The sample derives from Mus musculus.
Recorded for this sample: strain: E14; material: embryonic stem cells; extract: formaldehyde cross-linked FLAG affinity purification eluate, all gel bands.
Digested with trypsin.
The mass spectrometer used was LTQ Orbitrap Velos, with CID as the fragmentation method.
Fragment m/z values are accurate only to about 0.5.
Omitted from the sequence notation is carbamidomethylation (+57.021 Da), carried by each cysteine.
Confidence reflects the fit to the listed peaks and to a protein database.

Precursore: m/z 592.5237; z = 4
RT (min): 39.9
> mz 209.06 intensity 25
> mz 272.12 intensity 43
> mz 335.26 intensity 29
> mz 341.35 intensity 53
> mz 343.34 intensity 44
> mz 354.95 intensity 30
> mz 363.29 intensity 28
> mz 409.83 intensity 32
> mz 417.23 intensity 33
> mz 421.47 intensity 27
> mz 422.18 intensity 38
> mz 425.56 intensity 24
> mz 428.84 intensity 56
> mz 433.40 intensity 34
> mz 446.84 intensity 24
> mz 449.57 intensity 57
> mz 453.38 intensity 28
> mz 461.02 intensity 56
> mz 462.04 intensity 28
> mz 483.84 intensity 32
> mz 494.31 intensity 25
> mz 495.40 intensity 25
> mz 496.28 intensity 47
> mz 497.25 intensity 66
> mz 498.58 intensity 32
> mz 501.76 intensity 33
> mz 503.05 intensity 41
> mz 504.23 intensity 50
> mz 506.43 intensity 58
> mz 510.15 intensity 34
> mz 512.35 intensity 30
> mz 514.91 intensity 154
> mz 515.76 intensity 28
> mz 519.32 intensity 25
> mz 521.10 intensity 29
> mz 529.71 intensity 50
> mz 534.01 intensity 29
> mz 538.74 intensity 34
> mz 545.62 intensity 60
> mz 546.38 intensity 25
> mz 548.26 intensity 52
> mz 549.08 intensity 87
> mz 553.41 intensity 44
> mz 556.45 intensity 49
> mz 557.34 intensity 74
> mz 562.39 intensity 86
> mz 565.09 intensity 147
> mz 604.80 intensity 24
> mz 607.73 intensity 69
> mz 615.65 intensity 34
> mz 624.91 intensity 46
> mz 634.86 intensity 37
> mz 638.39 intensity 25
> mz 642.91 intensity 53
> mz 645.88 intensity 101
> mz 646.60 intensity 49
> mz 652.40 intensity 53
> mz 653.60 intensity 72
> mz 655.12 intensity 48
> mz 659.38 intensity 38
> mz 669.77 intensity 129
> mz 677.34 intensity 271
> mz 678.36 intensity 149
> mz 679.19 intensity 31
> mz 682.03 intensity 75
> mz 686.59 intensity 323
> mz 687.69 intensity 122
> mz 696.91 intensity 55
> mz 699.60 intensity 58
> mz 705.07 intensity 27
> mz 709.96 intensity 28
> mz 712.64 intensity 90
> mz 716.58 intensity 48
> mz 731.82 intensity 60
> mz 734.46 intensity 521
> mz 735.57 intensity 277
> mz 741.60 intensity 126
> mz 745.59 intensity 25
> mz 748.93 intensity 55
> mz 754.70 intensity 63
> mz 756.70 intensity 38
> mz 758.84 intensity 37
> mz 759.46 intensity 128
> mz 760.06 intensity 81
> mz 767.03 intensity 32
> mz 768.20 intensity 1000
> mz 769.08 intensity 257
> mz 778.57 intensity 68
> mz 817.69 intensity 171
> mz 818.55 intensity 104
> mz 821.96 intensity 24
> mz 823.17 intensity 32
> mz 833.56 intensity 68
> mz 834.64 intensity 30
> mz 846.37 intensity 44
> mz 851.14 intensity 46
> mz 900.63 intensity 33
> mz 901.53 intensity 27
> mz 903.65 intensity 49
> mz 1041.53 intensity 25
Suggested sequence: no reliable match